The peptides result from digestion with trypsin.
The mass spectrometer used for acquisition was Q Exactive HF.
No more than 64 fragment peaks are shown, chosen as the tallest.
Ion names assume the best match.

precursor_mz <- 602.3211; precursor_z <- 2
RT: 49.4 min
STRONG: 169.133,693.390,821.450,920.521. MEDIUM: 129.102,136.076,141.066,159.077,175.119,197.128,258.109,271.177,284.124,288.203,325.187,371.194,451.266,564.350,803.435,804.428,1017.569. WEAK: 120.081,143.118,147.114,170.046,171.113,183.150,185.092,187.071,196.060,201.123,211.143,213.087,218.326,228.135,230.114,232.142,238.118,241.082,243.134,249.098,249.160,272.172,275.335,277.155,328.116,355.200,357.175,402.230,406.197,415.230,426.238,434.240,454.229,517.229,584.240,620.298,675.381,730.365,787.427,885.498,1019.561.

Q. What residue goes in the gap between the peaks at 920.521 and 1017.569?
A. They sit 97.048 apart, and that matches proline (P) (residue mass 97.053).

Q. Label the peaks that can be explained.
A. 136.076 is imm(Y) | 159.077 is a2 | 169.133 is internal-PV-CO | 175.119 is y1 | 185.092 is internal-DP-CO | 187.071 is b2 | 197.128 is internal-PV | 213.087 is internal-DP | 228.135 is internal-VQ | 230.114 is internal-QE-CO | 243.134 is internal-EL | 249.160 is internal-LY-CO | 258.109 is internal-QE | 271.177 is y2-NH3 | 277.155 is internal-LY | 284.124 is b3 | 288.203 is y2 | 325.187 is internal-PVQ | 357.175 is internal-VQE | 371.194 is internal-QEL | 406.197 is internal-ELY | 434.240 is y3-NH3 | 451.266 is y3 | 454.229 is internal-PVQE | 564.350 is y4 | 675.381 is y5-H2O | 693.390 is y5 | 803.435 is y6-H2O | 804.428 is y6-NH3 | 821.450 is y6 | 920.521 is y7 | 1017.569 is y8

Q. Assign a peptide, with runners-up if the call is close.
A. ADPVQELYLR 99%

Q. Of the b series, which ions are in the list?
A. b2 and b3.

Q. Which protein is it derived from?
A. Mitochondrial F1F0 ATP synthase subunit Atp14 (An02g06240, A0A9W6A703, Aspergillus niger), residues 89 to 98 (not unique: other genes encoding it, 6).